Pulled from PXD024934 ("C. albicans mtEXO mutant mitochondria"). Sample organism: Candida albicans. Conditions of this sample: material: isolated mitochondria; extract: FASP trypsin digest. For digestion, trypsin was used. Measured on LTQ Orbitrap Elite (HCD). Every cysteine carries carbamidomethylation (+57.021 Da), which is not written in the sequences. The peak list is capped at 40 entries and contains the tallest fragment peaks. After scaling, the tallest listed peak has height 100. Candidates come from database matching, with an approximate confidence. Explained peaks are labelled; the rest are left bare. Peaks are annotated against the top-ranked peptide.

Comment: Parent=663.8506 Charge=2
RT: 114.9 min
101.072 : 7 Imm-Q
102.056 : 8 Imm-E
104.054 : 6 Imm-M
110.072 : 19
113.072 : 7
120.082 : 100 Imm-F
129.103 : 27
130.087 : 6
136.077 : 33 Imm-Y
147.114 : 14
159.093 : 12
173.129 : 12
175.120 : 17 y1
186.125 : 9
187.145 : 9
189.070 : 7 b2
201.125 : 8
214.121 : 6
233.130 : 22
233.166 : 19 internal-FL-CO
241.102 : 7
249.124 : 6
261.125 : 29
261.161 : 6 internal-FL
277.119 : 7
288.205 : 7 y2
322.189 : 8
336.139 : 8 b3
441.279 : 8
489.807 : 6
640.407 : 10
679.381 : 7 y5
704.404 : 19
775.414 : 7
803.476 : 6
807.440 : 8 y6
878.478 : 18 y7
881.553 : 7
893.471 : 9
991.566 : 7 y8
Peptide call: GMFLAQYEVLR 99%
Explained intensity: 48%
Backbone bonds with an ion: 7 of 10
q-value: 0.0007
Organism: Candida albicans
Observed mass: 1325.687 Da
Cleavage: one end was not made by the enzyme
Order not fixed by the main ion series: G1-M2, Y7-V9